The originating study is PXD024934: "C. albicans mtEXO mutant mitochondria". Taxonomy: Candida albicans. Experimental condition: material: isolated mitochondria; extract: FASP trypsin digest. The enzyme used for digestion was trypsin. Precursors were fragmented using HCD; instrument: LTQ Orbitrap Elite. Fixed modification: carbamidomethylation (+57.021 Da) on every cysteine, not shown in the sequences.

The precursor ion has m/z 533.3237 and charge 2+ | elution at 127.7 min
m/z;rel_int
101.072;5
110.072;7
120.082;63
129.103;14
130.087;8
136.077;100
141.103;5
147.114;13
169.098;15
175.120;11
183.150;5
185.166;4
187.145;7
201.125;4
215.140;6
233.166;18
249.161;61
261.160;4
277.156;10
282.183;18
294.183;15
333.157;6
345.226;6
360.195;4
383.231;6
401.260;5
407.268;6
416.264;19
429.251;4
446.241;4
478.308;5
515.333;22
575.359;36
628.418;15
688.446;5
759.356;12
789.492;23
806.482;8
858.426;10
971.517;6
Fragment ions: 120.082: immonium F | 129.103: y1-H2O+ | 130.087: y1-NH3+ | 136.077: immonium Y | 141.103: internal-PA-CO | 147.114: y1+ | 169.098: internal-PA | 187.145: internal-IT-CO | 215.140: internal-IT | 233.166: internal-LF-CO | 249.161: a2+ | 261.160: internal-LF | 277.156: b2+ | 282.183: internal-LPA | 294.183: y2+ | 360.195: b3-H2O+ | 383.231: internal-TLPA | 407.268: y3+ | 429.251: internal-PALF | 478.308: y4+ | 575.359: y5+ | 688.446: y6+ | 789.492: y7+
Proposed peptide: YITLPALFK
Confidence in the match: 0.99
Molecular formula: C54H84N10O12; Cleavages seen: 7 of 8; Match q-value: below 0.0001; Protein: ferric-chelate reductase (NADPH) (FRE10, Q59PA1); Residues: 200-208; Species: Candida albicans; Precursor neutral mass: 1064.633 Da